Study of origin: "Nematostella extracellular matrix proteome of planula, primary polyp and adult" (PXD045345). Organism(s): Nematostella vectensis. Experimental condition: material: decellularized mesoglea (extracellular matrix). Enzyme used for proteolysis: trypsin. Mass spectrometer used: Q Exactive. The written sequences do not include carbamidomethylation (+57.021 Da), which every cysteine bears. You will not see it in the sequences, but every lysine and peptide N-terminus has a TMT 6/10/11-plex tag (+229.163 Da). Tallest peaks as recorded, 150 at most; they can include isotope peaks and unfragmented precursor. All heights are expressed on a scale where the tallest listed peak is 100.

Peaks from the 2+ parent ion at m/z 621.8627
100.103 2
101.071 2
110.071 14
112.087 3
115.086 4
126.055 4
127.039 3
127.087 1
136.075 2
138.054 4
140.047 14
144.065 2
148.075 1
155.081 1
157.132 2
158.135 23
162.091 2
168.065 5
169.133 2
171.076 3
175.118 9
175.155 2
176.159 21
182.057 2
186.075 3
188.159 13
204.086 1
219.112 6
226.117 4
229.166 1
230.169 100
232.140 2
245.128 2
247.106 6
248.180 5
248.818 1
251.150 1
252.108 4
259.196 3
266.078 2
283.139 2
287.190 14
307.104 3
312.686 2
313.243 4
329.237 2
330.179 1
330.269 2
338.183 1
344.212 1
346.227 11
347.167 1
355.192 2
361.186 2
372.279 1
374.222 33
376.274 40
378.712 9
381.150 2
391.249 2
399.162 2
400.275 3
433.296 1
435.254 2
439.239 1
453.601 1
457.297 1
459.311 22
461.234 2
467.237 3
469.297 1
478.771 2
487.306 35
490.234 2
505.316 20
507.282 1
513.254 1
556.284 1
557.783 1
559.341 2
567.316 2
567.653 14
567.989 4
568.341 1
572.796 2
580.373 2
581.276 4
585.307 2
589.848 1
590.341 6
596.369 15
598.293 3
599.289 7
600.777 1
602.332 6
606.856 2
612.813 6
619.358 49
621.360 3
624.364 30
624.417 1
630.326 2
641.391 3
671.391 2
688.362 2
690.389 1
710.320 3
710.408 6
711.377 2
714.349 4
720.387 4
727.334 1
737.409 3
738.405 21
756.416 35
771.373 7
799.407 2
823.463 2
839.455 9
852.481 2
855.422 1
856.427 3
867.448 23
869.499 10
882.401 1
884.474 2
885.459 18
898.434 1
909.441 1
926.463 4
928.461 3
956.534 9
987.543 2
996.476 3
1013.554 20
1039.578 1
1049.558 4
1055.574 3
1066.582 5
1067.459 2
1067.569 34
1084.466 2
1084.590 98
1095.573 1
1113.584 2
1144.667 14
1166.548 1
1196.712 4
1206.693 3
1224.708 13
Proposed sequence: GSLHNEK
Confidence: 99%
PTMs: only the fixed ones | Elemental formula: C48[13C]8H93N13[15N]2O16 | Theoretical neutral mass: 1241.7134 Da | Mass error: -2.0 ppm | Share of listed intensity explained: 48% | Bond coverage: 6 of 6 | Protein's organism: Nematostella vectensis
Peak assignments:
376.274 → y1
505.316 → y2
619.358 → y3
756.416 → y4
378.712 → y4^2+
869.499 → y5
435.254 → y5^2+
956.534 → y6
478.771 → y6^2+
287.190 → b1
374.222 → b2
487.306 → b3
624.364 → b4
312.686 → b4^2+
738.405 → b5
867.448 → b6
602.332 → y3-NH3
852.481 → y5-NH3
469.297 → b3-H2O
259.196 → a1
346.227 → a2
459.311 → a3
596.369 → a4
710.408 → a5
839.455 → a6
338.183 → internal SLH
381.150 → internal HNE
110.071 → imm(H)
230.169 → tag ion